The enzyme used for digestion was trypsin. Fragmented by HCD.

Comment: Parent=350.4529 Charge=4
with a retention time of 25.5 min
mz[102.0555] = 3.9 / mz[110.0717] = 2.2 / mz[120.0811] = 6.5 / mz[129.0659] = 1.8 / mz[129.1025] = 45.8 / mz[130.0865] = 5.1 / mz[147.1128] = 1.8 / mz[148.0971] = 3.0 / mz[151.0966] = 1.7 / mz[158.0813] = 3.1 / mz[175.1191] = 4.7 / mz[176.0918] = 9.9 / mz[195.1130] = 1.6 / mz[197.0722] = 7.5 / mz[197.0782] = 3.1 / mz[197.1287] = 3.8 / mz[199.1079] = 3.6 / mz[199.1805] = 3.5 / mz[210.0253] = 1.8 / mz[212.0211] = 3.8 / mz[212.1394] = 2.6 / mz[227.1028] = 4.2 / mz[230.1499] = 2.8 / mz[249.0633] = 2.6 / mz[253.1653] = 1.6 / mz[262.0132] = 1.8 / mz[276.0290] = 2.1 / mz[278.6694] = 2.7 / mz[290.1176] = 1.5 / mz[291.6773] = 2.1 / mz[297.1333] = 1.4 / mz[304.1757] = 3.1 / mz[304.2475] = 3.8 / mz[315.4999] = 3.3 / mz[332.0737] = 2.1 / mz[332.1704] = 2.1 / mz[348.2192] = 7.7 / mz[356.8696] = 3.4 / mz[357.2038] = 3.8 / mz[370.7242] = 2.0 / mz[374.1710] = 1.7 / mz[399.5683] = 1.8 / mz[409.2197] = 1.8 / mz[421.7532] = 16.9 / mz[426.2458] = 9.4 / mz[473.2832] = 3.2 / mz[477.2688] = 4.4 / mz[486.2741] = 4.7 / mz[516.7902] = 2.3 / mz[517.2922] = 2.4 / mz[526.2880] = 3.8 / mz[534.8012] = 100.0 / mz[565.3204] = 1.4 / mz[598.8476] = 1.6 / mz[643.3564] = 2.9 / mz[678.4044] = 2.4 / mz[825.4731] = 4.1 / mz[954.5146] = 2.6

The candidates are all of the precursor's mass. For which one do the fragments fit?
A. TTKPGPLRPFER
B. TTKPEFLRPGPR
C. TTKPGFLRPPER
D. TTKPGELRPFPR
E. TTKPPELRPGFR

Candidate B: TTKPEFLRPGPR.

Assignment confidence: high
Peak annotations: 175.1191: y1, 426.2458: y4, 291.6773: y5^2, 348.2192: y6^2, 421.7532: y7^2, 486.2741: y8^2, 534.8012: y9^2, 356.8696: y9^3, 598.8476: y10^2, 399.5683: y10^3, 565.3204: y5-NH3, 678.4044: y6-NH3, 825.4731: y7-NH3, 954.5146: y8-NH3, 477.2688: y8-H2O^2, 526.2880: y9-NH3^2, 199.1079: int. PE-CO, 212.1394: int. TK-H2O, 227.1028: int. PE, 230.1499: int. TK, 374.1710: int. PEF, 643.3564: int. PEFLR, 102.0555: imm E, 120.0811: imm F, 357.2038: y9^3 M+1